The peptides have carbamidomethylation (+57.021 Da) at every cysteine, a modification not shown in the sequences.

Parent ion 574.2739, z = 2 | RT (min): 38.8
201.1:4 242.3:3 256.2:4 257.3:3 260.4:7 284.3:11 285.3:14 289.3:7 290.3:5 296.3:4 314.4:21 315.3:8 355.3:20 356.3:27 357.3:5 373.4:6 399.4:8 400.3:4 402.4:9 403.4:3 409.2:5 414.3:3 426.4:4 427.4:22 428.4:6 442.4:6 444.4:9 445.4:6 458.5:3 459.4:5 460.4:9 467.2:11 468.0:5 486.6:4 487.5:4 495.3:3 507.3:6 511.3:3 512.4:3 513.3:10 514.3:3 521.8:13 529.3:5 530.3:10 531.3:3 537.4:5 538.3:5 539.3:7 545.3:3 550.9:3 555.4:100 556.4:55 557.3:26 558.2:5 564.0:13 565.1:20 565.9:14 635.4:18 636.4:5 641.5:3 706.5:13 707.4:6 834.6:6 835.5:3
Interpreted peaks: 507.3 y4; 635.4 y6 +GA; 706.5 y7 +A; 834.6 y8 +Q; 314.4 b3 +VDV; 442.4 b4 +Q; 513.3 b5 +A; 641.5 b7 +GA; 296.3 b3-H2O; 495.3 b5-H2O; 414.3 a4; 514.3 b5 13C; 636.4 y6 13C; 707.4 y7 13C; 835.5 y8 13C
Top candidate: VDVQAGACE[Methyl]GK
P(correct): 0.80
Other possibilities: VDVQAGACEGK[Methyl] (confidence 0.05); none of these (confidence 0.15)

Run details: Species sampled: Homo sapiens. The sample: material: carotid atherosclerotic plaque tissue; clinical group: carotid atherosclerosis; method: SDS-PAGE in-gel tryptic digest, label-free LC-MS/MS; fraction: gel band 7. The digest was prepared with trypsin. The fragments were produced by CID. Fragment m/z values are accurate only to about 0.5.